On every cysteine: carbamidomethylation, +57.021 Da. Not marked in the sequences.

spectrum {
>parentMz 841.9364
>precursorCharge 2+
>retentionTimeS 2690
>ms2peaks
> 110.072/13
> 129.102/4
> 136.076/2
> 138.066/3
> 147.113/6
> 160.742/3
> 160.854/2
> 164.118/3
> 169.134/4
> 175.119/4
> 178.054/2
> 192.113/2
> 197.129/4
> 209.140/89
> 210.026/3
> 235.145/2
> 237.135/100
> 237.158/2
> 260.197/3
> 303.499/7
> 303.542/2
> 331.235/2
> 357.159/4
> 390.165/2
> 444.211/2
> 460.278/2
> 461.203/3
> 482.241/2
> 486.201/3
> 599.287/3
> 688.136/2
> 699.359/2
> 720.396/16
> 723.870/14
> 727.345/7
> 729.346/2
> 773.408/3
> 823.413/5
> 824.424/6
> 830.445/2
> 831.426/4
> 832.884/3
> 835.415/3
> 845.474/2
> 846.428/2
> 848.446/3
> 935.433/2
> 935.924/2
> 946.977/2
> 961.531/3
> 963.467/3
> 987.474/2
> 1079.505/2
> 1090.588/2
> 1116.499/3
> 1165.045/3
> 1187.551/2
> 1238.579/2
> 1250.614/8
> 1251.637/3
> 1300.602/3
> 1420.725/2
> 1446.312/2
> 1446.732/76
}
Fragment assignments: y1 = 147.113, y2 = 260.197, y3 = 331.235, y4 = 460.278, y6 = 720.396, y7 = 848.446, y8 = 961.531, y9 = 1090.588, y10 = 1250.614, y12 = 1446.732, y12++ = 723.870, y13++ = 773.408, b2 = 237.135, b7 = 835.415, b8 = 963.467, b8++ = 482.241, y1-H2O = 129.102, y7-H2O = 830.445, y7-NH3 = 831.426, a2 = 209.140, internal VP-CO = 169.134, internal VP = 197.129, internal PVC = 357.159, internal PYE = 390.165, internal PYEA = 461.203, internal PVCE = 486.201, internal PVCEI = 599.287, internal PVCEIQ = 727.345, imm H = 110.072, imm Y = 136.076
Proposed sequence: HVPVCEIQPYEALK 0.99
Formula: C76H119N19O22S; Calculated monoisotopic mass: 1681.8498 Da; Error: +5.0 ppm; Bonds covered: 11 of 13; Protein match: SDR family NAD(P)-dependent oxidoreductase (KB449_05485, A0ABT6TC39); Residues: 85-98; Order not shown by the fragments: P3-V4, P9-Y10

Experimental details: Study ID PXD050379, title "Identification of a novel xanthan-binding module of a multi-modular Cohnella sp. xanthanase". The specimen is from Cohnella sp. Recorded for this sample: strain: 56 VKM B-36720; genome: JAZDQE000000000; material: culture supernatant (secretome); extract: in-gel tryptic digest. Proteins were digested with trypsin. Setup: Q Exactive HF, HCD.